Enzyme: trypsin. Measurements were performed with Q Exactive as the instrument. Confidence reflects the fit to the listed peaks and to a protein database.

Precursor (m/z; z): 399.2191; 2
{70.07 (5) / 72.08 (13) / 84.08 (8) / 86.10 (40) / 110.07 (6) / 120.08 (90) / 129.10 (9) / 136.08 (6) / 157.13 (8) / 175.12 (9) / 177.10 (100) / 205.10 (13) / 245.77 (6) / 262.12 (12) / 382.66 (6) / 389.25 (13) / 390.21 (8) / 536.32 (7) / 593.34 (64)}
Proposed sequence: GFGFITR [0.95]
Elemental formula: C38H56N10O9
Calculated mass: 796.4232 Da
Mass error: +0.6 ppm
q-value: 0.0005
Precursor neutral mass: 796.424 Da
Order taken from the database: G1-F2, I5-T6
Peak identities:
y1: 175.12
y3: 389.25
y4: 536.32
y5: 593.34
b2: 205.10
b3: 262.12
a2: 177.10
parent-H2O^2+: 390.21
L/I immonium: 86.10
F immonium: 120.08